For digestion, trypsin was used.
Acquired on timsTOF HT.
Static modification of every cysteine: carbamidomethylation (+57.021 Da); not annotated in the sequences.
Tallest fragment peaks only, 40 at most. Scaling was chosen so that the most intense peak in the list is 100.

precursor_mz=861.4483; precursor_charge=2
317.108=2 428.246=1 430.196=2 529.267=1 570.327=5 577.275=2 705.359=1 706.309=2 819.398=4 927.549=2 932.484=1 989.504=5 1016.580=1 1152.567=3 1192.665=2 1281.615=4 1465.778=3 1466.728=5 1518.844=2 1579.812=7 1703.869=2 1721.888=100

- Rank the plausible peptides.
  AALGKEYGILESEWR (99%)

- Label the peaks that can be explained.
    1721.888 prec
  1579.812 y13
  989.504 y8
  1466.728 y12
  570.327 b6
  819.398 y6
  1281.615 y10
  1152.567 y9
  577.275 y4
  706.309 y5
  932.484 y7
  1016.580 b10
  705.359 y11^2
Looks chimeric with: SNDLVYTPIEEAIKK, charge 2, m/z 860.47; its peaks: b3 317.108, b4 430.196, y8 927.549, y13 1518.844